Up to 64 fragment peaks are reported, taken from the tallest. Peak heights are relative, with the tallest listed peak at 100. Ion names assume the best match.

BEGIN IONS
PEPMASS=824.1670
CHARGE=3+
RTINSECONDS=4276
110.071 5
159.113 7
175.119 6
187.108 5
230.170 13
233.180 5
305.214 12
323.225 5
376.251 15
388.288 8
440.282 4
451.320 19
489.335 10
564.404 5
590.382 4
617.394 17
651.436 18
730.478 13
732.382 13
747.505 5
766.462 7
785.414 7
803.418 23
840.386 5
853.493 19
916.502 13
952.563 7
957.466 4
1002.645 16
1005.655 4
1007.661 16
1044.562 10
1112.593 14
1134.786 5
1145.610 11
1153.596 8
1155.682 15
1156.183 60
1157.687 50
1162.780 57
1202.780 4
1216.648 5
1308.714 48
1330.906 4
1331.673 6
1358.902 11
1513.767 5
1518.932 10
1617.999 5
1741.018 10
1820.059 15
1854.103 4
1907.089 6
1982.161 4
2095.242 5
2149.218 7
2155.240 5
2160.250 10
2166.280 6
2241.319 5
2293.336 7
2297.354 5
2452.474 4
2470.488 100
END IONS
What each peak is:
cleaved tag 305.214
b1 376.251
y1 451.320
b2 489.335
y2 564.404
b3 617.394
y3 651.436
b4 730.478
y4 766.462
y5 853.493
y6 952.563
y7 1112.593
a5 1134.786
b5 1162.780
y9 1308.714
a7 1330.906
b7 1358.902
b8 1518.932
b9 1617.999
y10 1741.018
b11 1820.059
y11 1854.103
b12 1907.089
y12 1982.161
y13 2095.242
precursor 2470.488
Match: (+304.21)-ALQLK(+304.21)PVC(+57.02)VSDSLK(+304.21)
How sure: 0.99
Modified residues: a TMTpro tag on the N-terminus, a TMTpro tag on K5, carbamidomethylation on C8 and a TMTpro tag on K14 | Chemical formula: C92[13C]21H195N21[15N]6O30S | Calculated monoisotopic mass: 2469.4811 Da | Share of listed intensity explained: 53% | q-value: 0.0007 | Protein: 1-phosphatidylinositol 4,5-bisphosphate phosphodiesterase beta-1 (Plcb1, P10687) | Protein's organism: Rattus norvegicus

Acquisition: Taxon: Rattus norvegicus. Sample conditions: material: hippocampus; time: young adult (8 weeks old at start); tmt mix: ethanol gavage and water gavage rats; fraction: 19. The proteins had been digested by trypsin. Source instrument: Q Exactive HF.